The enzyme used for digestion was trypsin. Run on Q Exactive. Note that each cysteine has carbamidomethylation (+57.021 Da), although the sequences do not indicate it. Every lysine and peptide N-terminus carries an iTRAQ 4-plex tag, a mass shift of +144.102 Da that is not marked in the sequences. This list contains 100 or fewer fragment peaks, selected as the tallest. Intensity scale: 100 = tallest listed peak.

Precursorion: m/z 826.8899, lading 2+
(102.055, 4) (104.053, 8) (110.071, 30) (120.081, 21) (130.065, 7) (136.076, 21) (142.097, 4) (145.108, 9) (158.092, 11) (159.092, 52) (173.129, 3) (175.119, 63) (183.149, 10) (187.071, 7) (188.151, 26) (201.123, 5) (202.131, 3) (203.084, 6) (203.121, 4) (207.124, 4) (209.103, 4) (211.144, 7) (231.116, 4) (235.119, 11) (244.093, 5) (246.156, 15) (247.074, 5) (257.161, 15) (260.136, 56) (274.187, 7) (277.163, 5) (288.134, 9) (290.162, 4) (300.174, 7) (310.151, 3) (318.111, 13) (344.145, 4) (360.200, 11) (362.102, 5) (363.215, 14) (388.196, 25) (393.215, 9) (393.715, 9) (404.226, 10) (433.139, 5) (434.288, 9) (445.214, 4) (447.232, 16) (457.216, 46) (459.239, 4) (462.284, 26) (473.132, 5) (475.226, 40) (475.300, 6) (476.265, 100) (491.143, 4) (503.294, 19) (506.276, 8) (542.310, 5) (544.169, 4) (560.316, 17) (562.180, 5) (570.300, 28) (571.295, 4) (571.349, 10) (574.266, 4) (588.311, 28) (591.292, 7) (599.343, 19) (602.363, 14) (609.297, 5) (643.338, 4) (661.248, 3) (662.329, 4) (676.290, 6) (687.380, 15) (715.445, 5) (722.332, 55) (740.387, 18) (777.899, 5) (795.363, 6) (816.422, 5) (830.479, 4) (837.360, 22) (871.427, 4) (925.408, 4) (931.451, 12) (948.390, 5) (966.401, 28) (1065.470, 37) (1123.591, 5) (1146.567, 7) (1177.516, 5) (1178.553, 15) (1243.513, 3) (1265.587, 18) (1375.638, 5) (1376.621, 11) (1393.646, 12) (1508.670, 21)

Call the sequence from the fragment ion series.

Precursor (2+) at m/z 826.8899: neutral mass 1651.765 Da.

Reading from the C-terminal end, the y series starts at water plus a proton (19.018):
y1 175.119: +156.101 = R
y2 274.187: +99.068 = V
y4 476.265: +202.078 = a gap (could be A + M, or D + S, or T + T, in either order)
y5 591.292: +115.027 = D
y6 722.332: +131.040 = M
y7 837.360: +115.028 = D
y8 966.401: +129.041 = E
y9 1065.470: +99.069 = V
y10 1178.553: +113.083 = L/I
y11 1265.587: +87.034 = S
y12 1393.646: +128.059 = Q
Delta mass, final y ion to intact peptide (MH+): 259.13 = D with the terminal +144.10

Start at 1.007 (a proton) and follow the b series from the N-terminus:
b1 260.136: +259.129 = D with the terminal +144.10
b2 388.196: +128.060 = Q
b3 475.226: +87.030 = S
b4 588.311: +113.085 = L/I
b5 687.380: +99.069 = V
b6 816.422: +129.042 = E
b7 931.451: +115.029 = D
b9 1177.516: +246.065 = a gap (could be D + M, in either order)

That gives DQSLVEDMD{202.078}VR; these steps do not settle the rest. L = Leu or Ile.

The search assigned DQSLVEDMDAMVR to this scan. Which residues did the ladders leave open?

Gap 202.078 -> AM (202.078)
Its calculated mass is 1651.767 Da, and the precursor gives 1651.765.

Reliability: secure
Peak identities: 102.055 is E immonium, 104.053 is M immonium, 145.108 is tag ion, 158.092 is y1-NH3, 173.129 is SL-CO internal, 175.119 is y1, 187.071 is DA internal, 201.123 is SL internal, 203.084 is AM internal, 203.121 is MV-CO internal, 231.116 is MV internal, 247.074 is DM internal, 257.161 is y2-NH3, 260.136 is b1, 274.187 is y2, 318.111 is MDA internal, 344.145 is VED internal, 360.200 is a2, 362.102 is DMD internal, 388.196 is b2, 433.139 is DMDA internal, 447.232 is a3, 457.216 is b3-H2O, 459.239 is y4-NH3, 475.226 is b3, 476.265 is y4, 491.143 is EDMD internal, 560.316 is a4, 570.300 is b4-H2O, 574.266 is y5-NH3, 588.311 is b4, 591.292 is y5, 687.380 is b5, 722.332 is y6, 816.422 is b6, 837.360 is y7, 931.451 is b7, 948.390 is y8-H2O, 966.401 is y8, 1065.470 is y9, 1177.516 is b9, 1178.553 is y10, 1265.587 is y11, 1375.638 is y12-H2O, 1376.621 is y12-NH3, 1393.646 is y12